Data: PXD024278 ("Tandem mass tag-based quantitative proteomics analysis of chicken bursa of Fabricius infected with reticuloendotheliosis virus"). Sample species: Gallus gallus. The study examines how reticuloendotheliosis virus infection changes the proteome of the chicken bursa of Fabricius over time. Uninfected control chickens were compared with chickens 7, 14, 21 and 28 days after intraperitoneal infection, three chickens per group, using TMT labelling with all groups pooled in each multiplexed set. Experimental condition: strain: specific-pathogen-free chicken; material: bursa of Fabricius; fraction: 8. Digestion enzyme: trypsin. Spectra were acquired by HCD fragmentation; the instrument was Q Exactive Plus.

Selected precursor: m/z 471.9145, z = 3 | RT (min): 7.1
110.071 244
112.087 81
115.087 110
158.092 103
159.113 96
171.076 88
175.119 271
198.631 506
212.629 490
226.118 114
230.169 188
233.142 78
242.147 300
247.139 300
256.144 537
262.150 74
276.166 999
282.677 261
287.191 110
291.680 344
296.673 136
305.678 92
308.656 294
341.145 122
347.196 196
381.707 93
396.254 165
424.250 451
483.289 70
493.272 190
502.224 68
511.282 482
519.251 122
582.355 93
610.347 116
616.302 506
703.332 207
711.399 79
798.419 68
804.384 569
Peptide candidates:
- [TMT6plex]-GHSVTSPQDTR - 0.99
Formula: C55[13C]4H97N18[15N]O21 | Intensity explained: 79% | Cleavages seen: 9 of 10 | Precursor neutral mass: 1412.722 Da
Assigned peaks: 276.17: y2, 804.38: y7, 256.14: b3++, 616.30: y5, 212.63: b2++, 511.28: b3, 424.25: b2, 247.14: b3-H2O++, 308.66: y5++, 175.12: y1, 110.07: immonium H, 703.33: y6, 347.20: b5-H2O++, 493.27: b3-H2O, 230.17: tag ion, 396.25: a2, 296.67: b4-H2O++, 341.15: internal-PQD, 519.25: y4, 610.35: b4, 226.12: internal-PQ, 287.19: b1, 158.09: y1-NH3, 582.36: a4, 305.68: b4++, 112.09: immonium R-NH3, 711.40: b5, 483.29: a3, 502.22: y4-NH3